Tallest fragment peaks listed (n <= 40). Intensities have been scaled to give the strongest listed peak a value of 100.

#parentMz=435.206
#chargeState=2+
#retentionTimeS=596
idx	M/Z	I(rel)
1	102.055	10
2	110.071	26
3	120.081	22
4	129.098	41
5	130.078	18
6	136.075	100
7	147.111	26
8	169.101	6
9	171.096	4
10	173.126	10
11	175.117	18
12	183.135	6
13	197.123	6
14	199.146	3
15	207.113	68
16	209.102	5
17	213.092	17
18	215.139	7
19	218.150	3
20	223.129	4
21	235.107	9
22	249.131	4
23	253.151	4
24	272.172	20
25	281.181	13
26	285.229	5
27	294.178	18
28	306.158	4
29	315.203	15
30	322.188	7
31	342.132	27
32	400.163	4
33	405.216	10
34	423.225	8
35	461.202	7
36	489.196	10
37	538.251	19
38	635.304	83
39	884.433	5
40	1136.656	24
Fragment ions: 147.111 y1 +K, 294.178 y2 +F, 423.225 y3 +E, 538.251 y4 +D, 635.304 y5 +P, 235.107 b2 +AY, 405.216 y3-H2O, 207.113 a2, 342.132 int(PDE), 489.196 int(PDEF), 102.055 immonium E, 120.081 immonium F, 136.075 immonium Y
Suggested sequence: AYPDEFK
Confidence: very high, 98%
Mods: none; Molecular formula: C41H56N8O13; Explained intensity: 59%; Bond coverage: 5 of 6; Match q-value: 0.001; Neutral mass: 868.397 Da; Order not fixed by the main ion series: A1-Y2

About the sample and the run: The sample was digested using trypsin.